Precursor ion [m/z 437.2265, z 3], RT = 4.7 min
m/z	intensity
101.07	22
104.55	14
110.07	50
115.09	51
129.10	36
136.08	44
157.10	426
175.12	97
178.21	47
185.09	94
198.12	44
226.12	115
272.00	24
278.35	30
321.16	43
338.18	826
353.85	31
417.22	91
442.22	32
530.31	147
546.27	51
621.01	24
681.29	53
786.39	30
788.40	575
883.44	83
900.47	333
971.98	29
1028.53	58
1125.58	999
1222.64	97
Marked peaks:
imm(Q): 101.07
imm(Y): 136.08
a2+: 157.10
y1+: 175.12
b2+: 185.09
int. PQ-CO: 198.12
int. PQ: 226.12
y2-NH3+: 321.16
y2+: 338.18
y6-NH3+: 786.39
y7-NH3+: 883.44
y7+: 900.47
y8+: 1028.53
y9+: 1125.58
y10+: 1222.64
What it could be:
* SPPQPPRPDYR [0.99]
Chemical formula: C58H88N18O17
Theoretical neutral mass: 1308.6575 Da
Precursor mass error: +0.1 ppm
Cleavages seen: 6 of 10
Neutral mass: 1308.658 Da
Order not shown by the fragments: P5-D9

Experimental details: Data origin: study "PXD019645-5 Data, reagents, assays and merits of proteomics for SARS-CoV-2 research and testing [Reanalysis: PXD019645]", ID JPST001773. Proteolytic enzyme: trypsin. What were the spectra measured on? Orbitrap Fusion Lumos.